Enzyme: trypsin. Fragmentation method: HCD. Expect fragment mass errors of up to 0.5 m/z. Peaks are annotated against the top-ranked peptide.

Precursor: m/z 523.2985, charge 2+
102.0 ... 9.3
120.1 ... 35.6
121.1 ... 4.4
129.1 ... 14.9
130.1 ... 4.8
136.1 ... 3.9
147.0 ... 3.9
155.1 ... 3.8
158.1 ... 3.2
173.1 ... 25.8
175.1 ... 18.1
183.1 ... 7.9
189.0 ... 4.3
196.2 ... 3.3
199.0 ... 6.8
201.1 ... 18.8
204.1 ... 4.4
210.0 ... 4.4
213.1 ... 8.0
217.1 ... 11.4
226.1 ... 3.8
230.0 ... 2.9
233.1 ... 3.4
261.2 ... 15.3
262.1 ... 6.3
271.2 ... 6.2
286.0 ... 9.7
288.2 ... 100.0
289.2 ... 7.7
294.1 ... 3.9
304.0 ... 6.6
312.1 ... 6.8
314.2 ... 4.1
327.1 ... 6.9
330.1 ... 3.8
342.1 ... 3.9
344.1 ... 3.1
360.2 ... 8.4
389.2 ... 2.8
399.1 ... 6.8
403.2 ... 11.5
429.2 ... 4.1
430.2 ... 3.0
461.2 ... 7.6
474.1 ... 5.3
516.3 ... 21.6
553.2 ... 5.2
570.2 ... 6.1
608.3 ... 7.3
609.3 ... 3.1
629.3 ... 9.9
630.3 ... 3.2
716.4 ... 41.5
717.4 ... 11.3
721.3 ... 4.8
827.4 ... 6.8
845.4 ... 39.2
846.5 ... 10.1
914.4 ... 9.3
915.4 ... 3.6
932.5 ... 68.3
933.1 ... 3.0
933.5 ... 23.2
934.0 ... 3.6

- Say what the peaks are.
  175.1: y1 | 288.2: y2 | 403.2: y3 | 516.3: y4 | 629.3: y5 | 716.4: y6 | 845.4: y7 | 932.5: y8 | 201.1: b2 | 330.1: b3 | 158.1: y1-NH3 | 271.2: y2-NH3 | 827.4: y7-H2O | 914.4: y8-H2O | 183.1: b2-H2O | 312.1: b3-H2O | 399.1: b4-H2O | 173.1: a2 | 389.2: a4 | 630.3: y5 M+1 | 717.4: y6 M+1 | 846.5: y7 M+1

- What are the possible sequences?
  ISESILDLR
Assignment confidence: 0.99

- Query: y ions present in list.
  y1, y2, y3, y4, y5, y6, y7 and y8.